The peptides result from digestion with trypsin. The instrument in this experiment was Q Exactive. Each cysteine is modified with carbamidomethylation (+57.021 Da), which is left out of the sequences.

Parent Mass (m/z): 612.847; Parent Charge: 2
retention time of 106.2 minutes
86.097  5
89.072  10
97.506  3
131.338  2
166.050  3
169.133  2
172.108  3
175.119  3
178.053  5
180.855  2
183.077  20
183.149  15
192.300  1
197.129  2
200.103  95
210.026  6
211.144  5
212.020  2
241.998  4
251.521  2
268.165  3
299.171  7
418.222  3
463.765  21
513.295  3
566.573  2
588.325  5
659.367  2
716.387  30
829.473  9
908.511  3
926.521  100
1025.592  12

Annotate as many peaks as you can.
175.12 = y1+, 418.22 = y3+, 588.33 = y5+, 659.37 = y6+, 716.39 = y7+, 829.47 = y8+, 926.52 = y9+, 463.77 = y9++, 1025.59 = y10+, 513.30 = y10++, 200.10 = b2+, 299.17 = b3+, 183.08 = b2-NH3+, 172.11 = a2+, 169.13 = int(VP-CO), 183.15 = int(PI-CO), 197.13 = int(VP), 211.14 = int(PI), 268.17 = int(PIG), 86.10 = imm L/I

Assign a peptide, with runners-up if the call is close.
#1 AQVPIGAGLGWR: 99%

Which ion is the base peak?
m/z 926.521 = y9+; the last 9 residues (PIGAGLGWR), charge 1+.

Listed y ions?
y1, y3, y5, y6, y7, y8, y9 and y10.